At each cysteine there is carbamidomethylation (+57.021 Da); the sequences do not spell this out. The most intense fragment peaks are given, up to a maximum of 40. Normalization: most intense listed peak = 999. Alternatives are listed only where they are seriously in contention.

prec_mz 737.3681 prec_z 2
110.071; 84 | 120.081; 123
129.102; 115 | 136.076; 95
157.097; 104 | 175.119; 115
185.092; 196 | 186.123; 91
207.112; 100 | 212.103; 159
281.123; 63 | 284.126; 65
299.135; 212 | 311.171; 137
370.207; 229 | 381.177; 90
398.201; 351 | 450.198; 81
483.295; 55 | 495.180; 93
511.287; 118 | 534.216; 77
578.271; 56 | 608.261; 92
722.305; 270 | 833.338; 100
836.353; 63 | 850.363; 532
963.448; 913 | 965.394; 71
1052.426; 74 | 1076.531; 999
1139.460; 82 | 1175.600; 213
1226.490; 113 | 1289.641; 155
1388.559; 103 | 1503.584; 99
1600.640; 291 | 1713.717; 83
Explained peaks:
* 175.119 = y1 +R
* 495.180 = y3 +CC
* 608.261 = y4 +L
* 722.305 = y5 +N
* 850.363 = y6 +Q
* 963.448 = y7 +L
* 1076.531 = y8 +L
* 1175.600 = y9 +V
* 1289.641 = y10 +N
* 185.092 = b2 +SP
* 299.135 = b3 +N
* 398.201 = b4 +V
* 511.287 = b5 +L
* 833.338 = y6-NH3
* 281.123 = b3-H2O
* 381.177 = b4-NH3
* 157.097 = a2
* 370.207 = a4
* 483.295 = a5
* 212.103 = int. PN
* 311.171 = int. PNV
Putative peptide: SPNVLLQNLCCR (prob. 0.99)
Monoisotopic mass: 1472.7228 Da; Share of listed intensity explained: 74%; Bond coverage: 9 of 11; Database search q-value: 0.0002; Order taken from the database: S1-P2

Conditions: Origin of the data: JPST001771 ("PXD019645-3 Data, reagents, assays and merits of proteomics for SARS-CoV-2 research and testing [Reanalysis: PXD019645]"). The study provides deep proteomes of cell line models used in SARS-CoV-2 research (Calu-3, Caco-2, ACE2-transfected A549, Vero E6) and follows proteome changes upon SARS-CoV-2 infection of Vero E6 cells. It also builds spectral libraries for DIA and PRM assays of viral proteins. Proteolytic enzyme: trypsin. Instrument | Orbitrap Fusion Lumos.